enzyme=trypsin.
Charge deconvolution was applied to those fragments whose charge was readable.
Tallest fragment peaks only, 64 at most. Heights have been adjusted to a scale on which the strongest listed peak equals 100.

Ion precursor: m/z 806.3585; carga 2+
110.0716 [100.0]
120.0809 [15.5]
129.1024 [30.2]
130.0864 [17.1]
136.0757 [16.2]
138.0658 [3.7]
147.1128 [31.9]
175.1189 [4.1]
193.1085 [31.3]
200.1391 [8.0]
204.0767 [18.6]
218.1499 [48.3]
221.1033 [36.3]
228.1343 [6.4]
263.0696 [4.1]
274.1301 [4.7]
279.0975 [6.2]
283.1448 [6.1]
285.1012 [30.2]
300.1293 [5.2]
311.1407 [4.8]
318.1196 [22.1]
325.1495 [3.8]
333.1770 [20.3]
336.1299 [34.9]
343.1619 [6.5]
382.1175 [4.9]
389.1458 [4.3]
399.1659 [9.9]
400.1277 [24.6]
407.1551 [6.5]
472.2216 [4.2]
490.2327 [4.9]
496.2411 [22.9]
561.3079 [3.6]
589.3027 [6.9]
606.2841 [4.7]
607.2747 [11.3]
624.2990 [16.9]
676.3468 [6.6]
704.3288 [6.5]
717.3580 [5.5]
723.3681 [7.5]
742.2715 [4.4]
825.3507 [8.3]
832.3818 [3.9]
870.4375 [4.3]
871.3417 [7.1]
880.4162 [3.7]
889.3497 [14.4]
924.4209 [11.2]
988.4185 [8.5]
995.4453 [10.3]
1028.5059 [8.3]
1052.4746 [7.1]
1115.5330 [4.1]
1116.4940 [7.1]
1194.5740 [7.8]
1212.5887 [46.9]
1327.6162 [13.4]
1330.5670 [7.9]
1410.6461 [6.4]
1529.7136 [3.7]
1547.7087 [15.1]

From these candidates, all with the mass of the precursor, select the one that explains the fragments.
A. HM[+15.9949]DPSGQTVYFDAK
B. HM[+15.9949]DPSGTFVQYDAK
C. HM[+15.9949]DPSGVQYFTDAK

Answer: B, HM[+15.9949]DPSGTFVQYDAK.

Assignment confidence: high
Labelled peaks: 110.0716 H immonium | 120.0809 F immonium | 129.1024 y1-H2O | 130.0864 y1-NH3 | 136.0757 Y immonium | 147.1128 y1 | 200.1391 y2-H2O | 218.1499 y2 | 221.1033 b2-CH4SO | 228.1343 int(VQ) | 263.0696 int(M[+15.9949]D) | 279.0975 int(YD) | 285.1012 b2 | 333.1770 y3 | 336.1299 b3-CH4SO | 343.1619 int(PSGT) | 382.1175 b3-H2O | 400.1277 b3 | 407.1551 int(QYD) | 490.2327 int(PSGTF) | 496.2411 y4 | 606.2841 y5-H2O | 607.2747 y5-NH3 | 624.2990 y5 | 723.3681 y6 | 825.3507 b8-CH4SO | 870.4375 y7 | 871.3417 b8-H2O | 889.3497 b8 | 924.4209 b9-CH4SO | 988.4185 b9 | 1028.5059 y9 | 1052.4746 b10-CH4SO | 1115.5330 y10 | 1194.5740 y11-H2O | 1212.5887 y11 | 1327.6162 y12 | 1330.5670 b12-CH4SO | 1410.6461 y13-CH4SO